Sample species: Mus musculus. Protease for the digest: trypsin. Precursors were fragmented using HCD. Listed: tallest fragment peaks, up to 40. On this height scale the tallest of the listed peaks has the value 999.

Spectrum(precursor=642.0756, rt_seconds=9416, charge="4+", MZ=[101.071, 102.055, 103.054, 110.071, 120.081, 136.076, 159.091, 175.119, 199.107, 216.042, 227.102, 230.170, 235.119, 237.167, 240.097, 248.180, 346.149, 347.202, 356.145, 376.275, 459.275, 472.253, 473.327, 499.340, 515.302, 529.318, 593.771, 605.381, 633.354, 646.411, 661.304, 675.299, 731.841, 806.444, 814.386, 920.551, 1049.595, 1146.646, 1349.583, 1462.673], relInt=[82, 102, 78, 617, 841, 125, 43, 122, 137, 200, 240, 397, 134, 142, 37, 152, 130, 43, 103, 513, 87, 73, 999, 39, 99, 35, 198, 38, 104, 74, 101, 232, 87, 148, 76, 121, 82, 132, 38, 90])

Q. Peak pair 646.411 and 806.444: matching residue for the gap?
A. Measured gap 160.033 versus residue mass 160.031: a match to cysteine (C) with carbamidomethylation.

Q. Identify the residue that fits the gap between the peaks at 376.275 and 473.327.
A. The gap is 97.052, which matches proline (P), residue mass 97.053.

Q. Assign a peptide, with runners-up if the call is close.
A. [TMT6plex]-VLGFC[Carbamidomethyl]HY[Phospho]YLPEEQFPK[TMT6plex] (confidence 95%) / [TMT6plex]-VLGFC[Carbamidomethyl]HYY[Phospho]LPEEQFPK[TMT6plex] (confidence 5%)

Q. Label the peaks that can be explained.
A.
y1	376.275
y2	473.327
y2²⁺	237.167
b3	499.340
b4	646.411
b5	806.444
b6²⁺	472.253
b7²⁺	593.771
b8	1349.583
b8²⁺	675.299
b9	1462.673
b9²⁺	731.841
internal PE-CO	199.107
internal PE	227.102
internal PEE	356.145
immonium Q	101.071
immonium E	102.055
immonium H	110.071
immonium F	120.081
immonium Y	136.076
immonium Y(ph)	216.042
cleaved tag	230.170

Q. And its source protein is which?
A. Sodium/potassium-transporting ATPase subunit alpha-3 (Atp1a3, Q6PIC6), residues 542 to 557.

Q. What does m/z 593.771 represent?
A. Assignment for m/z 593.771: b7²⁺, i.e. the first 7 residues (VLGFCHY), charge 2+.